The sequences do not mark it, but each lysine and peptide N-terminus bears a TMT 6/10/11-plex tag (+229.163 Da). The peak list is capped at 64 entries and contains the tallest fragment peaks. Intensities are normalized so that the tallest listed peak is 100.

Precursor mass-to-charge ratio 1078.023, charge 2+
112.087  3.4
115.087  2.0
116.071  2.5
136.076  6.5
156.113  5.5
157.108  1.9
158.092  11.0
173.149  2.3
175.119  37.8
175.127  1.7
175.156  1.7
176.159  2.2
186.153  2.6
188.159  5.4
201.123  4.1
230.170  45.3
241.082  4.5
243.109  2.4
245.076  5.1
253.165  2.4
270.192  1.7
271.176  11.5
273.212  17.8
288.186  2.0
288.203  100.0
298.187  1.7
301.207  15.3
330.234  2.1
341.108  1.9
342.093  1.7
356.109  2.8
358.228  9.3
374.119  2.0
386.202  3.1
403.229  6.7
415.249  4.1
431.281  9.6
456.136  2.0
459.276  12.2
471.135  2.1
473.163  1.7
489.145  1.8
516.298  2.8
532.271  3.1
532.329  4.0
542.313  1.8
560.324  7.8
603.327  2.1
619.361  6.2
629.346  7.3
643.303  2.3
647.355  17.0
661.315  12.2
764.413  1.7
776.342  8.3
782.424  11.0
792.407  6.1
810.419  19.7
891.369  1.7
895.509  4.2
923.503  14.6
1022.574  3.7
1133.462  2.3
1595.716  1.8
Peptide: AGTTSYLVNQDDEEDLR
Estimated confidence: high, 99%
Theoretical neutral mass: 2154.0280 Da | Share of listed intensity explained: 88% | Precursor neutral mass: 2154.031 Da | Cleavage: one end was not made by the enzyme
Annotation: 112.087: immonium R-NH3, 136.076: immonium Y, 157.108: y1-H2O+, 158.092: y1-NH3+, 175.119: y1+, 230.170: whole tag, 243.109: internal NQ, 245.076: internal DE, 270.192: y2-H2O+, 271.176: y2-NH3+, 273.212: a1+, 288.203: y2+, 301.207: b1+, 330.234: a2+, 356.109: internal DEE-H2O, 358.228: b2+, 374.119: internal DEE, 386.202: y3-NH3+, 403.229: y3+, 431.281: a3+, 459.276: b3+, 473.163: internal NQDD, 489.145: internal DDEE, 532.271: y4+, 532.329: a4+, 542.313: b4-H2O+, 560.324: b4+, 619.361: a5+, 629.346: b5-H2O+, 643.303: y5-H2O+, 647.355: b5+, 661.315: y5+, 776.342: y6+, 782.424: a6+, 792.407: b6-H2O+, 810.419: b6+, 891.369: y7+, 895.509: a7+, 923.503: b7+, 1022.574: b8+, 1133.462: y9+, 1595.716: y13+

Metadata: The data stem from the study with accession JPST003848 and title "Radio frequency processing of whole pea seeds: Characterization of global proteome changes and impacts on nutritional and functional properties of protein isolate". Organism(s): Lathyrus oleraceus subsp. oleraceus. Recorded for this sample: material: seed protein isolate. The protein sample was treated with trypsin for digestion. The instrument in this experiment was Q Exactive; ions were fragmented by HCD.